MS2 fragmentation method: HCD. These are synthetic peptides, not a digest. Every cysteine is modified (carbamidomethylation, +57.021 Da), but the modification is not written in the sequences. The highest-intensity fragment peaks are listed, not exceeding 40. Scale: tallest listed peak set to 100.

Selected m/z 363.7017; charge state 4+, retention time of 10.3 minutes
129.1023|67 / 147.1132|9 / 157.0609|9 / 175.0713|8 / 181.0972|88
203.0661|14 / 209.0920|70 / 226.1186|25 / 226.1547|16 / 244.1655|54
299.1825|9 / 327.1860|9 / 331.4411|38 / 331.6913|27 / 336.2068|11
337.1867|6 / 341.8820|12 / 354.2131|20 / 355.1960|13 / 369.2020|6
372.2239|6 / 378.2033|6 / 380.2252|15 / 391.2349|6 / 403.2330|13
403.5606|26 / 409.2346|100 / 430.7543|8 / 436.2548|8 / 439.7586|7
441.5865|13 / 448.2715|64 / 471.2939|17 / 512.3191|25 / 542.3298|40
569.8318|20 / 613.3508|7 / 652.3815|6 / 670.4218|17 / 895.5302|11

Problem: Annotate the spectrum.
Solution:
y1 147.1132
y2 244.1655
y3 372.2239
y4 471.2939
y5 542.3298
y6 670.4218
y8 895.5302
y8 2+ 448.2715
y8 3+ 299.1825
y9 2+ 512.3191
y9 3+ 341.8820
y10 2+ 569.8318
y10 3+ 380.2252
y11 2+ 613.3508
y11 3+ 409.2346
y12 3+ 441.5865
y12 4+ 331.4411
y1-H2O 129.1023
y2-H2O 226.1547
y3-H2O 354.2131
y3-NH3 355.1960
y7-NH3 2+ 391.2349
y8-NH3 2+ 439.7586
b2-H2O 209.0920
internal SD-CO 175.0713
internal SD 203.0661
internal PQ 226.1186
internal PQKAVQ 652.3815
y12 4+ isotope 331.6913

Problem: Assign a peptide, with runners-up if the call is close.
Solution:
- EPSDKPQKAVQPK (99%)